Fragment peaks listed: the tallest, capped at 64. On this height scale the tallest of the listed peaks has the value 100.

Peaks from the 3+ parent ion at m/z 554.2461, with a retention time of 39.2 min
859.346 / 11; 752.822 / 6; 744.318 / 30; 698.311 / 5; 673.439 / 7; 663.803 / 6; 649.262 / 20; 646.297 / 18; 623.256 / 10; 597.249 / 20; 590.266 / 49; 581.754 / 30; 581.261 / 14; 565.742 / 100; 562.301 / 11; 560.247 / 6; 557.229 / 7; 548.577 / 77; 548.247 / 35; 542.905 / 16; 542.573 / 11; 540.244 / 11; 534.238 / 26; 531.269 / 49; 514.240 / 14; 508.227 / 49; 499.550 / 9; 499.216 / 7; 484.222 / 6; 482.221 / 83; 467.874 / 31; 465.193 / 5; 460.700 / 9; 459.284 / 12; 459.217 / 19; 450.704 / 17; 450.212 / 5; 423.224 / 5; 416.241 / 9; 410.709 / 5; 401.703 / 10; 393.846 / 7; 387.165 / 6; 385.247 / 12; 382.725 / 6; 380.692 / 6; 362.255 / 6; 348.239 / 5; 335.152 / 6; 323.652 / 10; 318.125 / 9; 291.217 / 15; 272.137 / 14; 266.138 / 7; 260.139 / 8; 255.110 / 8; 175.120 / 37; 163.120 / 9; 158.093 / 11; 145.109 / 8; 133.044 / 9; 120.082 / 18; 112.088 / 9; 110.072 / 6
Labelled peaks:
175.120: y1
335.152: y2
482.221: y3
597.249: y4
744.318: y5
859.346: y6
508.227: y7^2
565.742: y8^2
623.256: y9^2
467.874: y10^3
260.139: b1
416.241: b2
531.269: b3
266.138: b3^2
646.297: b4
323.652: b4^2
401.703: b5^2
459.217: b6^2
590.266: b8^2
663.803: b9^2
158.093: y1-NH3
318.125: y2-NH3
465.193: y3-NH3
557.229: y8-NH3^2
514.240: b3-NH3
450.212: b6-H2O^2
450.704: b6-NH3^2
581.261: b8-H2O^2
581.754: b8-NH3^2
548.247: p-H2O^3
548.577: p-NH3^3
272.137: int. RD
387.165: int. RDD
534.238: int. DRDF
112.088: R-NH3 immonium
120.082: F immonium
133.044: C(cam) immonium
145.109: cleaved tag
Sequence: (+144.10)-DRDDRDFDFC(+57.02)R
Chance of being right: 0.99
Calculated mass: 1659.7182 Da | Precursor error: -1.0 ppm | Source protein: SR-related and CTD-associated factor 8 (SCAF8, Q9UPN6) | Taxon: Homo sapiens | Residues whose order the peaks leave open: none

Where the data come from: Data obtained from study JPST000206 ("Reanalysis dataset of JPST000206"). The sample was prepared from Homo sapiens. Conditions of this sample: strain: HCT116; material: cells; extract: IMAC phosphopeptide enrichment; itraq mix: metastatic clone (116, 117) and non-metastatic parent clone (114, 115). Digestion protease: trypsin. MS instrument: LTQ Orbitrap Velos.